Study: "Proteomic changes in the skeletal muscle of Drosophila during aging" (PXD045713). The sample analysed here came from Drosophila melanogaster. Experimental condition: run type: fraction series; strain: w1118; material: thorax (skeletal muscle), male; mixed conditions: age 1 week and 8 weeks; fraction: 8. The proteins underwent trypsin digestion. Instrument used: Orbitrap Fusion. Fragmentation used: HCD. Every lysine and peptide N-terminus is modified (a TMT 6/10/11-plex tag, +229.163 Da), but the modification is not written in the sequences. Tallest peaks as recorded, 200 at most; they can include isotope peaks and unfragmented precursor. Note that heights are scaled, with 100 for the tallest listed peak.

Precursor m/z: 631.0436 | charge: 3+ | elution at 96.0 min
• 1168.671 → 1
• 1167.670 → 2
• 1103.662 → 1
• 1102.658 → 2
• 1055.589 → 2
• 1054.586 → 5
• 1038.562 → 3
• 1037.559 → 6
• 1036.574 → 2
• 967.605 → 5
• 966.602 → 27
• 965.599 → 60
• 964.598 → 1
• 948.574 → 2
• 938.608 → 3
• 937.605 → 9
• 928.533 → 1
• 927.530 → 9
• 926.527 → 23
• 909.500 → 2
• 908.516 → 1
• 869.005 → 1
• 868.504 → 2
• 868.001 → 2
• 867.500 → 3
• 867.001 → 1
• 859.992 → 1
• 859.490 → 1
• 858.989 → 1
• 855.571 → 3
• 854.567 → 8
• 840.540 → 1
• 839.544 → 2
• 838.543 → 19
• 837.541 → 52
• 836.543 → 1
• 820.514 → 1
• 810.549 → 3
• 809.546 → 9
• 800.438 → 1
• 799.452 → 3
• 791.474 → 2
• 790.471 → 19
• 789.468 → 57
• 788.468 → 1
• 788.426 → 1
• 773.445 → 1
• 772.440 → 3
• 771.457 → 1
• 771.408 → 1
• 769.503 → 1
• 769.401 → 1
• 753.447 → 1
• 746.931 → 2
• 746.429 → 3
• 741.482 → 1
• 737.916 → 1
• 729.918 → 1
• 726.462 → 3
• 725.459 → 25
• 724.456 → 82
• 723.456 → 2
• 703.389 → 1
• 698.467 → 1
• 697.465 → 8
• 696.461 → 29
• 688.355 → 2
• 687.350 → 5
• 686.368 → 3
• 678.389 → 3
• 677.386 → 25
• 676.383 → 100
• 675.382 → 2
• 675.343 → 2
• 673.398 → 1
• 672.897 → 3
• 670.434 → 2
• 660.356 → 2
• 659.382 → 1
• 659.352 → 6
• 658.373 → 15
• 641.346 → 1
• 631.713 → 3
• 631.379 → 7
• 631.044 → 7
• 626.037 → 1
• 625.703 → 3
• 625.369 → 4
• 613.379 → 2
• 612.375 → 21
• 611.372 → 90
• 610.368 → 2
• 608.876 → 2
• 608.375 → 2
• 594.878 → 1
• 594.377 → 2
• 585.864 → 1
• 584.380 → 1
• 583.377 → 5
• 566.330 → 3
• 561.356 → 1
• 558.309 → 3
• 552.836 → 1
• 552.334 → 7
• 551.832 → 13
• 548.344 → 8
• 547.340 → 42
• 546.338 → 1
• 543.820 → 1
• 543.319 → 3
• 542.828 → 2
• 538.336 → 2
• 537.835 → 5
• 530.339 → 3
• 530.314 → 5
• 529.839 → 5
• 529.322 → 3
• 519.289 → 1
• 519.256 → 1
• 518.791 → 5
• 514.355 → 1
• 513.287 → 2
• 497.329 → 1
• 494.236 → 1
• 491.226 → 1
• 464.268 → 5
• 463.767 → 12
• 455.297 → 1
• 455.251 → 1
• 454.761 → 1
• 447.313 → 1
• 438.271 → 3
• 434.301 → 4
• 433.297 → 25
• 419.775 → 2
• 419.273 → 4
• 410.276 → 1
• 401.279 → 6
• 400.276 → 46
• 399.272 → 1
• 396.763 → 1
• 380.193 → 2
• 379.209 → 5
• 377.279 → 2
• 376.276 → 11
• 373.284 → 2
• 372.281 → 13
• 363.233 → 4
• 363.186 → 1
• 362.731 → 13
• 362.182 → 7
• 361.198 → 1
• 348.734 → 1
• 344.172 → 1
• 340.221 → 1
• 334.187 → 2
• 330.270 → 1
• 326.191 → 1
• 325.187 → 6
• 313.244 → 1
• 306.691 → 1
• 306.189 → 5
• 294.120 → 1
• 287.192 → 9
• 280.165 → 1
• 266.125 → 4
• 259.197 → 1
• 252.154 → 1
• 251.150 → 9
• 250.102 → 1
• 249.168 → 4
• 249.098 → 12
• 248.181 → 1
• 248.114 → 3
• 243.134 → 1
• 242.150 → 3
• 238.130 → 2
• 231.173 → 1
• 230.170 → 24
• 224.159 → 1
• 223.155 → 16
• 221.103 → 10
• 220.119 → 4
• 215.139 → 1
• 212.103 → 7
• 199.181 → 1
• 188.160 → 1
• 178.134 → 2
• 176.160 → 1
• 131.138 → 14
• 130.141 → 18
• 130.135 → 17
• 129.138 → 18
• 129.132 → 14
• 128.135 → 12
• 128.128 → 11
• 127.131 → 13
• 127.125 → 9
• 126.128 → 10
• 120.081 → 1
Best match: GLPNLLQHIENGK 99%
Modified residues: only the fixed ones
Formula: C79[13C]8H145N21[15N]2O23
Monoisotopic mass: 1890.1093 Da
Precursor mass error: -0.2 ppm
Cleavages seen: 12 of 12
Order taken from the database: none
Explained peaks:
| m/z | ion |
|---|---|
| 126.128 | reporter ion |
| 127.125 | reporter ion |
| 127.131 | reporter ion |
| 128.128 | reporter ion |
| 128.135 | reporter ion |
| 129.132 | reporter ion |
| 129.138 | reporter ion |
| 130.135 | reporter ion |
| 130.141 | reporter ion |
| 131.138 | reporter ion |
| 212.103 | int(PN) |
| 215.139 | int(IE-CO) |
| 223.155 | int(HI-CO) |
| 224.159 | int(HI-CO) isotope |
| 230.170 | intact tag |
| 231.173 | intact tag isotope |
| 238.130 | int(QH-CO) |
| 242.150 | int(LQ) |
| 243.134 | int(IE) |
| 251.150 | int(HI) |
| 252.154 | int(HI) isotope |
| 259.197 | a1 |
| 266.125 | int(QH) |
| 287.192 | b1 |
| 325.187 | int(LPN) |
| 326.191 | int(LPN) isotope |
| 362.182 | int(HIE-H2O) |
| 363.186 | int(HIE-H2O) isotope |
| 372.281 | a2 |
| 373.284 | a2 isotope |
| 376.276 | y1 |
| 377.279 | y1 isotope |
| 379.209 | int(LQH) |
| 380.193 | int(HIE) |
| 400.276 | b2 |
| 401.279 | b2 isotope |
| 433.297 | y2 |
| 434.301 | y2 isotope |
| 438.271 | int(LPNL) |
| 454.761 | y6-H2O 2+ |
| 455.251 | y6-NH3 2+ |
| 463.767 | y6 2+ |
| 464.268 | y6 2+ isotope |
| 494.236 | int(HIEN) |
| 497.329 | b3 |
| 518.791 | y7-H2O 2+ |
| 519.289 | y7-H2O 2+ isotope |
| 530.314 | y3-NH3 |
| 542.828 | b8-H2O 2+ |
| 543.319 | b8-NH3 2+ |
| 543.820 | b8-NH3 2+ isotope |
| 547.340 | y3 |
| 548.344 | y3 isotope |
| 551.832 | b8 2+ |
| 552.334 | b8 2+ isotope |
| 552.836 | b8 2+ 2nd isotope |
| 566.330 | int(PNLLQ) |
| 583.377 | a4 |
| 584.380 | a4 isotope |
| 608.375 | b9 2+ |
| 608.876 | b9 2+ isotope |
| 611.372 | b4 |
| 612.375 | b4 isotope |
| 613.379 | b4 2nd isotope |
| 625.369 | parent-NH3 3+ |
| 625.703 | parent-NH3 3+ isotope |
| 626.037 | parent-NH3 3+ 2nd isotope |
| 631.044 | parent 3+ |
| 631.379 | parent 3+ isotope |
| 631.713 | parent 3+ 2nd isotope |
| 658.373 | y4-H2O |
| 659.352 | y4-NH3 |
| 659.382 | y4-H2O isotope |
| 660.356 | y4-NH3 isotope |
| 672.897 | b10 2+ |
| 673.398 | b10 2+ isotope |
| 676.383 | y4 |
| 677.386 | y4 isotope |
| 678.389 | y4 2nd isotope |
| 696.461 | a5 |
| 697.465 | a5 isotope |
| 698.467 | a5 2nd isotope |
| 703.389 | int(PNLLQH) |
| 724.456 | b5 |
| 725.459 | b5 isotope |
| 726.462 | b5 2nd isotope |
| 729.918 | b11 2+ |
| 737.916 | y11-NH3 2+ |
| 746.429 | y11 2+ |
| 746.931 | y11 2+ isotope |
| 771.457 | y5-H2O |
| 772.440 | y5-NH3 |
| 773.445 | y5-NH3 isotope |
| 789.468 | y5 |
| 790.471 | y5 isotope |
| 791.474 | y5 2nd isotope |
| 809.546 | a6 |
| 810.549 | a6 isotope |
| 820.514 | b6-NH3 |
| 837.541 | b6 |
| 838.543 | b6 isotope |
| 839.544 | b6 2nd isotope |
| 908.516 | y6-H2O |
| 909.500 | y6-NH3 |
| 926.527 | y6 |
| 927.530 | y6 isotope |
| 928.533 | y6 2nd isotope |
| 937.605 | a7 |
| 938.608 | a7 isotope |
| 948.574 | b7-NH3 |
| 965.599 | b7 |
| 966.602 | b7 isotope |
| 967.605 | b7 2nd isotope |
| 1036.574 | y7-H2O |
| 1037.559 | y7-NH3 |
| 1038.562 | y7-NH3 isotope |
| 1054.586 | y7 |
| 1055.589 | y7 isotope |
| 1102.658 | b8 |
| 1103.662 | b8 isotope |
| 1167.670 | y8 |
| 1168.671 | y8 isotope |